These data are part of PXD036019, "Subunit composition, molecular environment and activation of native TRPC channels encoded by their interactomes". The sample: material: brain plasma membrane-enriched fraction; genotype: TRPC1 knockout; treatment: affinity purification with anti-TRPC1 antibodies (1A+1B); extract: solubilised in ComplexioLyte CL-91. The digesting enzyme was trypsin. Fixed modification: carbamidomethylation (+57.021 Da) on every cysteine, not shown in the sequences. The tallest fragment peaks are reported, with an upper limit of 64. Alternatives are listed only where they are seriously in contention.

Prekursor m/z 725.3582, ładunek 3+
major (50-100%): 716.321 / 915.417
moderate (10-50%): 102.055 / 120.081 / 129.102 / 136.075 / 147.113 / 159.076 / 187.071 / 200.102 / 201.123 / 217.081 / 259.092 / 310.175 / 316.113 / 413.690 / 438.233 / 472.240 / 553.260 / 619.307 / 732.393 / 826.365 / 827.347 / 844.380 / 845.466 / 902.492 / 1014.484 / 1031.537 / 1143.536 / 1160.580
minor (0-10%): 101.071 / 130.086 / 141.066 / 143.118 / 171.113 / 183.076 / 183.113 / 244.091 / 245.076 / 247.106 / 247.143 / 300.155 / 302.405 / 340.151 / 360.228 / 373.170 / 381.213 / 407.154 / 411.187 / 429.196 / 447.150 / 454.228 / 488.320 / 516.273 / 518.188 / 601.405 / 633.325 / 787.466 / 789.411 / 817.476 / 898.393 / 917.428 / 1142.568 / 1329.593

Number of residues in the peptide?
Residue count: 19.

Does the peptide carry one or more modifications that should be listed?
No, none.

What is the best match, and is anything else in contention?
1. DEKVFLLGEEVAQYDGAYK, probability 0.99

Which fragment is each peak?
101.071 (imm Q), 102.055 (imm E), 120.081 (imm F), 129.102 (y1-H2O), 130.086 (y1-NH3), 136.075 (imm Y), 143.118 (internal LG-CO), 147.113 (y1), 159.076 (internal GE-CO), 171.113 (internal LG), 187.071 (internal GE), 200.102 (internal AQ), 217.081 (a2), 244.091 (internal DGA), 245.076 (b2), 247.143 (internal VF), 259.092 (internal EE), 300.155 (internal LGE), 310.175 (y2), 316.113 (internal GEE), 360.228 (internal VFL), 373.170 (b3), 381.213 (y3), 407.154 (internal QYD), 413.690 (y7-H2O^2+), 429.196 (internal LGEE), 438.233 (y4), 454.228 (b4-H2O), 472.240 (b4), 488.320 (internal KVFL), 516.273 (b9^2+), 553.260 (y5), 619.307 (b5), 716.321 (y6), 732.393 (b6), 817.476 (a7), 826.365 (y7-H2O), 827.347 (y7-NH3), 844.380 (y7), 845.466 (b7), 898.393 (y8-NH3), 902.492 (b8), 915.417 (y8), 1014.484 (y9), 1031.537 (b9), 1142.568 (b10-H2O), 1143.536 (y10), 1160.580 (b10), 1329.593 (y12)

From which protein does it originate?
Pyruvate dehydrogenase E1 component subunit beta, mitochondrial (Pdhb, Q9D051, Mus musculus), residues 50 to 68 (shared; other genes: 1).

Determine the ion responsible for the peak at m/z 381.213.
Ion: y3. m/z: 381.213. Corresponds to the last 3 residues (AYK), charge 1+.

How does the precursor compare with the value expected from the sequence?
Calc. m/z 725.3599, error -2.4 ppm.

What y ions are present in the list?
y1, y2, y3, y4, y5, y6, y7, y8, y9, y10 and y12.